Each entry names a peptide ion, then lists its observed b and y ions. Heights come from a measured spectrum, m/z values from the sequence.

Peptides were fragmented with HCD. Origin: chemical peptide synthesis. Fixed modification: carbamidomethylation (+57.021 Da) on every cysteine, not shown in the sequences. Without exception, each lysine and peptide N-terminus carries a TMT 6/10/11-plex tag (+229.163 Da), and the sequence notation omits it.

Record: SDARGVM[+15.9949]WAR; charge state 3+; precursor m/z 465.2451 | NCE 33
MZ=175.119|INT=14 (y1)
MZ=246.156|INT=2 (y2)
MZ=317.202|INT=3 (b1)
MZ=330.187|INT=6 (b4²⁺)
MZ=408.232|INT=2 (b6²⁺)
MZ=432.229|INT=100 (b2)
MZ=481.753|INT=61 (y8²⁺)
MZ=503.266|INT=3 (b3)
MZ=574.790|INT=3 (b8²⁺)
MZ=579.271|INT=3 (y4)
MZ=610.308|INT=3 (b9²⁺)

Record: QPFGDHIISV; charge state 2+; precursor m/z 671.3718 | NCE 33
MZ=205.118|INT=2 (y2)
MZ=358.229|INT=4 (b1)
MZ=456.232|INT=100 (b6²⁺)
MZ=512.774|INT=33 (b7²⁺)
MZ=569.316|INT=11 (b8²⁺)
MZ=612.832|INT=4 (b9²⁺)
MZ=774.398|INT=16 (b5)
MZ=911.457|INT=9 (b6)
MZ=1024.541|INT=1 (b7)

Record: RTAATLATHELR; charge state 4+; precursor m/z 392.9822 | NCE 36
MZ=175.119|INT=100 (y1)
MZ=193.639|INT=5 (b1²⁺)
MZ=244.163|INT=6 (b2²⁺)
MZ=277.656|INT=41 (y4²⁺)
MZ=288.203|INT=85 (y2)
MZ=315.200|INT=26 (b4²⁺)
MZ=365.724|INT=79 (b5²⁺)
MZ=417.246|INT=83 (y3)
MZ=422.266|INT=55 (b6²⁺)
MZ=457.785|INT=35 (b7²⁺)
MZ=508.309|INT=12 (b8²⁺)
MZ=554.305|INT=53 (y4)
MZ=629.393|INT=18 (b4)
MZ=655.352|INT=26 (y5)
MZ=726.389|INT=21 (y6)
MZ=730.441|INT=48 (b5)
MZ=843.525|INT=16 (b6)
MZ=914.562|INT=6 (b7)

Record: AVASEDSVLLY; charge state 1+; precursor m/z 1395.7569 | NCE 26
MZ=301.207|INT=3 (b1)
MZ=400.276|INT=8 (b2)
MZ=471.313|INT=9 (b3)
MZ=558.345|INT=5 (b4)
MZ=687.387|INT=11 (b5)
MZ=802.414|INT=39 (b6)
MZ=889.446|INT=29 (b7)
MZ=988.515|INT=74 (b8)
MZ=1101.599|INT=100 (b9)
MZ=1214.683|INT=90 (b10)

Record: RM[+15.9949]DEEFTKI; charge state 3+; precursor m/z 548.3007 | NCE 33
MZ=132.102|INT=4 (y1)
MZ=193.639|INT=4 (b1²⁺)
MZ=267.157|INT=3 (b2²⁺)
MZ=324.670|INT=100 (b3²⁺)
MZ=369.242|INT=3 (y4²⁺)
MZ=386.271|INT=2 (b1)
MZ=389.192|INT=16 (b4²⁺)
MZ=453.713|INT=23 (b5²⁺)
MZ=489.360|INT=34 (y2)
MZ=498.284|INT=5 (y6²⁺)
MZ=577.771|INT=5 (b7²⁺)
MZ=590.407|INT=36 (y3)
MZ=648.334|INT=2 (b3)
MZ=737.476|INT=22 (y4)
MZ=866.518|INT=9 (y5)
MZ=995.561|INT=32 (y6)
MZ=1110.588|INT=3 (y7)

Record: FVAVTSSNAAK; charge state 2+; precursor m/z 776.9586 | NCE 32
MZ=376.276|INT=54 (y1)
MZ=377.239|INT=89 (b1)
MZ=447.313|INT=33 (y2)
MZ=476.307|INT=79 (b2)
MZ=518.350|INT=24 (y3)
MZ=547.344|INT=100 (b3)
MZ=632.393|INT=17 (y4)
MZ=646.413|INT=69 (b4)
MZ=719.425|INT=25 (y5)
MZ=747.460|INT=29 (b5)
MZ=806.457|INT=48 (y6)
MZ=834.492|INT=11 (b6)
MZ=907.505|INT=86 (y7)
MZ=921.524|INT=8 (b7)
MZ=1006.573|INT=43 (y8)
MZ=1035.567|INT=16 (b8)
MZ=1077.610|INT=65 (y9)
MZ=1106.604|INT=20 (b9)
MZ=1176.679|INT=47 (y10)
MZ=1177.641|INT=28 (b10)

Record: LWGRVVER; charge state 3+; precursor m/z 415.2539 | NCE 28
MZ=175.119|INT=100 (y1)
MZ=202.119|INT=4 (y3²⁺)
MZ=251.653|INT=2 (y4²⁺)
MZ=304.162|INT=27 (y2)
MZ=329.703|INT=6 (y5²⁺)
MZ=343.254|INT=55 (b1)
MZ=358.214|INT=8 (y6²⁺)
MZ=371.732|INT=66 (b4²⁺)
MZ=403.230|INT=66 (y3)
MZ=421.266|INT=21 (b5²⁺)
MZ=451.254|INT=36 (y7²⁺)
MZ=470.800|INT=39 (b6²⁺)
MZ=502.298|INT=76 (y4)
MZ=529.334|INT=30 (b2)
MZ=535.321|INT=75 (b7²⁺)
MZ=586.355|INT=25 (b3)

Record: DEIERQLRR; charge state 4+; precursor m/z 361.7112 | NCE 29
MZ=175.119|INT=37 (y1)
MZ=222.656|INT=4 (y3²⁺)
MZ=243.493|INT=30 (y5³⁺)
MZ=286.507|INT=4 (y6³⁺)
MZ=286.685|INT=9 (y4²⁺)
MZ=324.202|INT=91 (y7³⁺)
MZ=345.197|INT=67 (b1)
MZ=364.736|INT=4 (y5²⁺)
MZ=367.216|INT=100 (y8³⁺)
MZ=423.909|INT=29 (b8³⁺)
MZ=436.737|INT=5 (b5²⁺)
MZ=474.240|INT=78 (b2)
MZ=485.799|INT=3 (y7²⁺)
MZ=500.767|INT=4 (b6²⁺)
MZ=550.320|INT=3 (y8²⁺)
MZ=557.309|INT=3 (b7²⁺)
MZ=587.324|INT=8 (b3)
MZ=716.366|INT=4 (b4)

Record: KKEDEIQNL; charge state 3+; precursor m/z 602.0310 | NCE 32
MZ=132.102|INT=14 (y1)
MZ=246.145|INT=28 (y2)
MZ=294.218|INT=4 (b1²⁺)
MZ=374.203|INT=4 (y3)
MZ=472.847|INT=2 (b2²⁺)
MZ=537.368|INT=5 (b3²⁺)
MZ=594.881|INT=63 (b4²⁺)
MZ=659.403|INT=84 (b5²⁺)
MZ=715.945|INT=74 (b6²⁺)
MZ=779.974|INT=100 (b7²⁺)
MZ=836.995|INT=39 (b8²⁺)

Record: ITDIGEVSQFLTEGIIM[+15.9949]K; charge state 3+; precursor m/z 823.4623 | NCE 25
MZ=318.701|INT=19 (y3²⁺)
MZ=376.276|INT=52 (y1)
MZ=518.799|INT=14 (y7²⁺)
MZ=523.311|INT=71 (y2)
MZ=575.341|INT=6 (y8²⁺)
MZ=636.395|INT=100 (y3)
MZ=672.413|INT=10 (b4)
MZ=749.479|INT=16 (y4)
MZ=806.501|INT=79 (y5)
MZ=858.477|INT=41 (b6)
MZ=935.543|INT=22 (y6)
MZ=957.545|INT=46 (b7)
MZ=1036.591|INT=46 (y7)
MZ=1044.578|INT=10 (b8)
MZ=1149.675|INT=17 (y8)
MZ=1172.636|INT=36 (b9)
MZ=1296.744|INT=10 (y9)
MZ=1319.704|INT=17 (b10)
MZ=1432.788|INT=17 (b11)

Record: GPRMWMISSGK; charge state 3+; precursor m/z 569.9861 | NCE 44
MZ=270.676|INT=49 (b3²⁺)
MZ=287.192|INT=25 (b1)
MZ=336.197|INT=12 (b4²⁺)
MZ=376.276|INT=26 (y1)
MZ=384.244|INT=2 (b2)
MZ=429.236|INT=29 (b5²⁺)
MZ=433.297|INT=46 (y2)
MZ=494.757|INT=30 (b6²⁺)
MZ=520.329|INT=49 (y3)
MZ=540.346|INT=6 (b3)
MZ=551.299|INT=10 (b7²⁺)
MZ=594.815|INT=6 (b8²⁺)
MZ=607.361|INT=100 (y4)
MZ=638.331|INT=2 (b9²⁺)
MZ=666.841|INT=2 (b10²⁺)
MZ=671.386|INT=5 (b4)
MZ=711.383|INT=6 (y10²⁺)
MZ=720.445|INT=32 (y5)
MZ=851.486|INT=11 (y6)
MZ=857.465|INT=9 (b5)
MZ=988.506|INT=11 (b6)
MZ=1037.565|INT=4 (y7)
MZ=1101.590|INT=3 (b7)
MZ=1168.606|INT=2 (y8)
MZ=1188.622|INT=2 (b8)
MZ=1332.675|INT=2 (b10)

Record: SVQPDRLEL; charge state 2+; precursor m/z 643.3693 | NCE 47
MZ=132.102|INT=8 (y1)
MZ=261.145|INT=4 (y2)
MZ=317.202|INT=83 (b1)
MZ=374.229|INT=1 (y3)
MZ=416.271|INT=83 (b2)
MZ=456.759|INT=11 (b6²⁺)
MZ=513.301|INT=15 (b7²⁺)
MZ=530.330|INT=38 (y4)
MZ=544.329|INT=100 (b3)
MZ=577.822|INT=1 (b8²⁺)
MZ=641.382|INT=1 (b4)
MZ=645.357|INT=2 (y5)
MZ=742.409|INT=11 (y6)
MZ=756.409|INT=26 (b5)
MZ=870.468|INT=4 (y7)
MZ=969.536|INT=5 (y8)